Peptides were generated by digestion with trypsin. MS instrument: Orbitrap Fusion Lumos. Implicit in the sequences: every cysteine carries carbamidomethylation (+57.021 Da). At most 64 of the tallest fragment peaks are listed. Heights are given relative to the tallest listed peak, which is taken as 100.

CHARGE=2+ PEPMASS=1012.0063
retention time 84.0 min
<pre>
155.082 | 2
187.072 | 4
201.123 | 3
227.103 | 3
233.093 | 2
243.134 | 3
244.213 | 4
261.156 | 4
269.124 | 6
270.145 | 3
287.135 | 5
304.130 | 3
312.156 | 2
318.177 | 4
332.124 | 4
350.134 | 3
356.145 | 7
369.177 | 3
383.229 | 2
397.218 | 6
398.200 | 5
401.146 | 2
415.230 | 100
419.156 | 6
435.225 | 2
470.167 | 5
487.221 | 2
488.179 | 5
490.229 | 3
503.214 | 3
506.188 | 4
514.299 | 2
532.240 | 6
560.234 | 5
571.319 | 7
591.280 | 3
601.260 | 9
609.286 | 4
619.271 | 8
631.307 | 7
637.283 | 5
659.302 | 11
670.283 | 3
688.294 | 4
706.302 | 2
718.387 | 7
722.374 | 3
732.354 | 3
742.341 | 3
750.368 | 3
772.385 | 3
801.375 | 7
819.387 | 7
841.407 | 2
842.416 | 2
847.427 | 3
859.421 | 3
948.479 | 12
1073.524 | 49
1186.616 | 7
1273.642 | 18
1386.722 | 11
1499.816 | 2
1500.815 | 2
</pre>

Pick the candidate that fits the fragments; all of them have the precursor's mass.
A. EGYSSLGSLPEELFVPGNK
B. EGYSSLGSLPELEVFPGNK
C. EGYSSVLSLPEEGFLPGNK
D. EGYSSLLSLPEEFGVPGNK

D. Series b and y, matched ions: 9 for A, 8 for B, 6 for C and 16 for D.

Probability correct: 99%
Ion assignments: 261.16 [y2] | 318.18 [y3] | 415.23 [y4] | 514.30 [y5] | 571.32 [y6] | 718.39 [y7] | 847.43 [y8] | 1073.52 [y10] | 1186.62 [y11] | 1273.64 [y12] | 1386.72 [y13] | 1499.82 [y14] | 187.07 [b2] | 350.13 [b3] | 637.28 [b6] | 750.37 [b7] | 397.22 [y4-H2O] | 398.20 [y4-NH3] | 332.12 [b3-H2O] | 419.16 [b4-H2O] | 506.19 [b5-H2O] | 619.27 [b6-H2O] | 732.35 [b7-H2O] | 819.39 [b8-H2O] | 609.29 [a6] | 722.37 [a7] | 155.08 [int(PG)] | 201.12 [int(SL)] | 227.10 [int(PE)] | 269.12 [int(PGN)] | 356.15 [int(PEE)] | 503.21 [int(PEEF)] | 560.23 [int(PEEFG)] | 659.30 [int(PEEFGV)] | 1500.82 [y14 13C]